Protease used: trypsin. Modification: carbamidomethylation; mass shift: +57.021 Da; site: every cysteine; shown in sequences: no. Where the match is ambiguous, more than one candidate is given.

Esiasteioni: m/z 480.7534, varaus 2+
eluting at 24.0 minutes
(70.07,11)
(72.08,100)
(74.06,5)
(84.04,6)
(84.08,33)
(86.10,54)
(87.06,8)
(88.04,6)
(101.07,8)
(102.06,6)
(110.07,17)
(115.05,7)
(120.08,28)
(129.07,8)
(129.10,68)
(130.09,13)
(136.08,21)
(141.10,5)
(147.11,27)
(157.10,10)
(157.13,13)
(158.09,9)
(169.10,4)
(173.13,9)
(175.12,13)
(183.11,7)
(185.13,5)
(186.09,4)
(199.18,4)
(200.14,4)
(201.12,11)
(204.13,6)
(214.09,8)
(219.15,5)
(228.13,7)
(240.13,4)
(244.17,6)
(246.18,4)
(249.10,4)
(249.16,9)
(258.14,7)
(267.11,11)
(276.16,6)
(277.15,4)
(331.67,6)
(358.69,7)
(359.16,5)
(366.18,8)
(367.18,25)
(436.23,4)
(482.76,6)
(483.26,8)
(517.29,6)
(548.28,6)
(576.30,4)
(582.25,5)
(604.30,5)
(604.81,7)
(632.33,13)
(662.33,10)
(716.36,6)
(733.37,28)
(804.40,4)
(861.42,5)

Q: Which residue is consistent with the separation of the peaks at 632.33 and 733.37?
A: Difference 101.04, in line with threonine (T) (residue mass 101.05).

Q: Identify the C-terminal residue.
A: Lysine, symbol K.

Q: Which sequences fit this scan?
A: AGVTDAAVEK (99%)

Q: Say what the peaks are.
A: {"72.08": "immonium V", "74.06": "immonium T", "84.04": "immonium E-H2O", "84.08": "immonium K-NH3", "88.04": "immonium D", "101.07": "a2", "102.06": "immonium E", "129.07": "b2", "129.10": "y1-H2O", "130.09": "y1-NH3", "147.11": "y1", "200.14": "a3", "228.13": "b3", "258.14": "y2-H2O", "276.16": "y2", "359.16": "int(TDAA)", "436.23": "y9-H2O++", "517.29": "y5", "632.33": "y6", "733.37": "y7"}

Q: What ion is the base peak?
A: What appears at m/z 72.08 is immonium V, namely the immonium ion of valine.

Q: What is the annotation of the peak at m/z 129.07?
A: The ion b2 accounts for m/z 129.07: the first 2 residues (AG), charge 1+.